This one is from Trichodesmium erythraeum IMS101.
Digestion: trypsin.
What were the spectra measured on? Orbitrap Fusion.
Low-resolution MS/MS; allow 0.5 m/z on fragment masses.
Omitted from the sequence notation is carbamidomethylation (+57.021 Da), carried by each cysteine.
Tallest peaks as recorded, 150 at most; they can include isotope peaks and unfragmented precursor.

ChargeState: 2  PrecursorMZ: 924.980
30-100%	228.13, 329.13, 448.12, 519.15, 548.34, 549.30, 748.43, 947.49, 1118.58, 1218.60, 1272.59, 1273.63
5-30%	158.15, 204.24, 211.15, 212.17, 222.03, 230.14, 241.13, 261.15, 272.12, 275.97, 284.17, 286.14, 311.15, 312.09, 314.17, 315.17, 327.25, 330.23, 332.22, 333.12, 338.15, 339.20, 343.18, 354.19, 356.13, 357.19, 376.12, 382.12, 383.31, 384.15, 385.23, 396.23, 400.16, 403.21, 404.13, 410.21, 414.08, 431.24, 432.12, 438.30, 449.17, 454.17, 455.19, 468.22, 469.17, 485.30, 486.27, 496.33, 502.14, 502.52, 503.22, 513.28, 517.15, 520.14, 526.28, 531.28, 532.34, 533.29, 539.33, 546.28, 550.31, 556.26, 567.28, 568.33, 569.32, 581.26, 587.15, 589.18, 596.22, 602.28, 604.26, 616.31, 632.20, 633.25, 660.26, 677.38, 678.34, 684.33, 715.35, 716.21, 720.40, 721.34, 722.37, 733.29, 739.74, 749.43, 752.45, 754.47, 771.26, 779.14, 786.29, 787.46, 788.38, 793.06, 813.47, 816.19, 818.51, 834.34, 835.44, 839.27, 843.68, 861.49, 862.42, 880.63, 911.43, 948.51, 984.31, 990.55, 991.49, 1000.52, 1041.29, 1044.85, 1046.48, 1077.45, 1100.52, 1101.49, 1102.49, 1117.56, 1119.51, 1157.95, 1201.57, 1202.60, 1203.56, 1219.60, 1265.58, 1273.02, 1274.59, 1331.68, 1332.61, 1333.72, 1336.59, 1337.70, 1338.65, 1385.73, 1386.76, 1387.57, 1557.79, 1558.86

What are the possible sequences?
VQTAIAM[Oxidation]QELAEPYIR (0.99)

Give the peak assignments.
- 548.34: y4
- 1273.63: a12
- 549.30: y4 13C
- 228.13: b2
- 748.43: y6
- 1118.58: y9
- 329.13: b3
- 861.49: y7
- 382.12: b4-H2O
- 990.55: y8
- 677.38: y5
- 1119.51: y9 13C
- 311.15: b3-H2O
- 749.43: y6 13C
- 1101.49: b10
- 862.42: y7 13C
- 1265.58: y10
- 531.28: y4-NH3
- 678.34: y5 13C
- 1336.59: y11
- 513.28: b5
- 383.31: b4-H2O 13C
- 496.33: b5-NH3
- 211.15: b2-NH3
- 567.28: b6-NH3
- 1100.52: y9-H2O
- 400.16: b4
- 1102.49: b10 13C
- 158.15: y1-NH3
- 556.26: a6
- 485.30: a5
- 532.34: y4-NH3 13C